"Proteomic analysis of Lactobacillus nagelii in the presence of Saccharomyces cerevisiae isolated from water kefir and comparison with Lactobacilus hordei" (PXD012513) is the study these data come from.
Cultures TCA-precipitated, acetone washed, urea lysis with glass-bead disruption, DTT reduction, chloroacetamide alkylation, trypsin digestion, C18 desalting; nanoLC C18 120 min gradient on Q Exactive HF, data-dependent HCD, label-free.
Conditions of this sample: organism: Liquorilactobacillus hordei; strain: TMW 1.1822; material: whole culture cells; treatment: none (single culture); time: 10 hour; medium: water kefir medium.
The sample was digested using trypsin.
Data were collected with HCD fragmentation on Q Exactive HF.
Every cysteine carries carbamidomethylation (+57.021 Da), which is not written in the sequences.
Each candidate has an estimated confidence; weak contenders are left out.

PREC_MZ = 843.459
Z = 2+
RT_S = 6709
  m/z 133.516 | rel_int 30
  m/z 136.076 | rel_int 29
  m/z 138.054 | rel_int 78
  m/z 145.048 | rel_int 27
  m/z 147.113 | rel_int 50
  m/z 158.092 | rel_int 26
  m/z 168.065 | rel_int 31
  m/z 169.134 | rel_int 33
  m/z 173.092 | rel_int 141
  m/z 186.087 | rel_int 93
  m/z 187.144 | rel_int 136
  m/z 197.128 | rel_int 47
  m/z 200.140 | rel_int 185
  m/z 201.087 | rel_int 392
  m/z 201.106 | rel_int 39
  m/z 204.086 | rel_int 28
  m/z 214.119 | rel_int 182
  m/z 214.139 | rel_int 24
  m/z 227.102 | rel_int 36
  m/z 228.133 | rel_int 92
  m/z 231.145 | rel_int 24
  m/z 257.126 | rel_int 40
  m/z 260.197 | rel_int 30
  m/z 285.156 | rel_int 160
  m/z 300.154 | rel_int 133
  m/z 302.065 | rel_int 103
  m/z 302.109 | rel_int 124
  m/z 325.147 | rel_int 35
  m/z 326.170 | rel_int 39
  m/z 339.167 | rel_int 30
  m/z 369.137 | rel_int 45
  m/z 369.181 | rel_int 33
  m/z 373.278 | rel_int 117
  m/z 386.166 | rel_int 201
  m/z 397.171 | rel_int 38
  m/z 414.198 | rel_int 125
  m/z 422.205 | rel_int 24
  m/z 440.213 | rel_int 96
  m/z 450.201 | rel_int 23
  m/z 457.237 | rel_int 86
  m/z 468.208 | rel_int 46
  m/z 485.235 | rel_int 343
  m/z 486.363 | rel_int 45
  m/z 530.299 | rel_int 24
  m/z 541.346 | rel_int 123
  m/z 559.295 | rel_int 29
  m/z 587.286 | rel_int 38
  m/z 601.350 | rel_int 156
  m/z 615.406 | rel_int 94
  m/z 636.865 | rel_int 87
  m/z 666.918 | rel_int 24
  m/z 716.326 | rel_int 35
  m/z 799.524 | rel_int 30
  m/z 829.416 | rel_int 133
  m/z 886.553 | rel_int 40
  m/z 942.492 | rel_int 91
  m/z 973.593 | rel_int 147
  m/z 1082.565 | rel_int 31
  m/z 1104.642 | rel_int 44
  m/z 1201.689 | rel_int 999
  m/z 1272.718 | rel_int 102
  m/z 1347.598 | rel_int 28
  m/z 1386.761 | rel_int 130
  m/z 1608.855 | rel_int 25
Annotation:
147.113	y1 +K
260.197	y2 +I
373.278	y3 +L
486.363	y4 +I
615.406	y5 +E
799.524	y7 +AI
886.553	y8 +S
973.593	y9 +S
1104.642	y10 +M
1201.689	y11 +P
601.350	y11²⁺
1272.718	y12 +A
636.865	y12²⁺
1386.761	y13 +N
201.087	b2 +AE
300.154	b3 +V
414.198	b4 +N
485.235	b5 +A
397.171	b4-NH3
468.208	b5-NH3
173.092	a2
457.237	a5
158.092	internal NA-CO
186.087	internal NA
214.119	internal VN
285.156	internal VNA
587.286	internal PMSSAI
Peptide candidates: {"AEVNAPMSSAIEILIK": "99%"}
Modifications: none
Chemical formula: C74H128N18O24S
Share of listed intensity explained: 64%
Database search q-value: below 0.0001
Taxon: Liquorilactobacillus hordei
Neutral mass: 1684.903 Da
Residues the ladder does not order: A1-E2, A10-I11